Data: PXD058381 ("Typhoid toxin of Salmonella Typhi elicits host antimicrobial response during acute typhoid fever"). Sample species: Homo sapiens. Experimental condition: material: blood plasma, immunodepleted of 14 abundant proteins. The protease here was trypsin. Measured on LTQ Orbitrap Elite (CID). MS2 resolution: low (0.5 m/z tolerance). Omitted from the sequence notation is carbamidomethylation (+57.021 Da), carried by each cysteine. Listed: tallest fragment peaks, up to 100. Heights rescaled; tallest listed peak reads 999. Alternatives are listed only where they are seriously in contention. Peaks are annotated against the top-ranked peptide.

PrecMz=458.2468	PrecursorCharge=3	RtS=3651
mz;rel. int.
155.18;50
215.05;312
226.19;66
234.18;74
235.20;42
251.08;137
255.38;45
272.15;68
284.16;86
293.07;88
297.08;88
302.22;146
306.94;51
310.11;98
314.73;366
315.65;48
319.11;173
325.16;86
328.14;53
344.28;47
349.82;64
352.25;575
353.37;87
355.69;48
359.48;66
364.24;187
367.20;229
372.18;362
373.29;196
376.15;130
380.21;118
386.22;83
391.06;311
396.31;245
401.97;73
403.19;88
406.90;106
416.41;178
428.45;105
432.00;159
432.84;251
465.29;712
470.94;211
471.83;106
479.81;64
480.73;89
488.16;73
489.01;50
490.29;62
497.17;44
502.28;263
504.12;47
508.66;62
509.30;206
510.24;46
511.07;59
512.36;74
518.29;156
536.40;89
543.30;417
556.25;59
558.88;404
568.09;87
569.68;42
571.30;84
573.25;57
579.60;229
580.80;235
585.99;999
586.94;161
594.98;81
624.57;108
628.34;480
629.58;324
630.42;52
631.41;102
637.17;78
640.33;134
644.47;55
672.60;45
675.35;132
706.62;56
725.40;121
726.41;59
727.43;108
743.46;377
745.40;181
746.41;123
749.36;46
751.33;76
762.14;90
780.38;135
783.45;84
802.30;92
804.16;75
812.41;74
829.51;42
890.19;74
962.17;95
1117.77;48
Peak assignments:
215.05,y2
352.25,y3
465.29,y4
628.34,y5
314.73,y5^2
743.46,y6
372.18,y6^2
226.19,b2
325.16,b3
396.31,b4
543.30,b5
272.15,b5^2
745.40,b7
725.40,y6-H2O
812.41,y7-H2O
406.90,y7-H2O^2
727.43,b7-H2O
364.24,b7-H2O^2
502.28,b9-H2O^2
353.37,y3 13C
726.41,y6-H2O 13C
Peptide: KPVAFSDYIHPV
Confidence: near certain
Modifications: none
Molecular formula: C66H97N15O17
Calculated mass: 1371.7187 Da
Precursor error: -0.1 ppm
Explained intensity: 36%
Backbone bonds with an ion: 9 of 11
Protein: Prothrombin (F2, P00734)
Position in protein: 470-481
Precursor neutral mass: 1371.719 Da
Cleavage: one end was not made by the enzyme
Stretches of unproven order: K1-P2, P11-V12